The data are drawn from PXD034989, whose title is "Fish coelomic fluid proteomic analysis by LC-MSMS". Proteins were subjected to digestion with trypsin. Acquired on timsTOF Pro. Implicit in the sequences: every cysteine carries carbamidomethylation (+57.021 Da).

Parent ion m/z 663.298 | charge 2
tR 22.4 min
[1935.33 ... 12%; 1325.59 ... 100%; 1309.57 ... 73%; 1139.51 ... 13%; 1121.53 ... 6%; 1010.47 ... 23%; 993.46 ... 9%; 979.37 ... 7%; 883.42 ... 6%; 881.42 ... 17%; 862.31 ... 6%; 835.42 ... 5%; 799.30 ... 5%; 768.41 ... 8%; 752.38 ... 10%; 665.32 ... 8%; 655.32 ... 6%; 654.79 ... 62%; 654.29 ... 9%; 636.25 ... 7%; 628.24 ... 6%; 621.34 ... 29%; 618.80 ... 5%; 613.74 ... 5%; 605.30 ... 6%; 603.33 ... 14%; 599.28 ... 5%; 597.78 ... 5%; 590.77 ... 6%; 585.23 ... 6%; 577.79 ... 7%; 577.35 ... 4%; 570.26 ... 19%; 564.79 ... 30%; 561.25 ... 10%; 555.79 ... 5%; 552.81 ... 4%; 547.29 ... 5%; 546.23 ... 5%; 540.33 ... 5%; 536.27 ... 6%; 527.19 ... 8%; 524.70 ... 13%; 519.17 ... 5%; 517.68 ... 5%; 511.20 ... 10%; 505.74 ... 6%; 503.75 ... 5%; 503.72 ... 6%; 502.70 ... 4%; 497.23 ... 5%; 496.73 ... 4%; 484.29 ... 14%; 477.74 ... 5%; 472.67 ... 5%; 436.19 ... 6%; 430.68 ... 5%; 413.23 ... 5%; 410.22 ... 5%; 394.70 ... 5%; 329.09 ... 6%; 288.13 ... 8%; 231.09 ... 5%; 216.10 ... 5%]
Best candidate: WEEEMHHSLK (confidence 99%)
Modifications: none
Chemical formula: C58H84N16O18S
Monoisotopic mass: 1324.5870 Da
Explained intensity: 53%
Bonds covered: 7 of 9
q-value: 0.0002
Observed mass: 1324.581 Da
Residues whose order the peaks leave open: S8-K10
Peak labels:
a2: 288.13
y4: 484.29
y8-18(2+): 496.73
y8-17(2+): 497.23
y8(2+): 505.74
b8-18(2+): 524.70
int EEMH: 527.19
y9-18(2+): 561.25
y9(2+): 570.26
y5-18: 603.33
y5: 621.34
p-18(2+): 654.29
p-17(2+): 654.79
y6: 752.38
y7: 881.42
b7: 979.37
y8-17: 993.46
y8: 1010.47
y9: 1139.51
p: 1325.59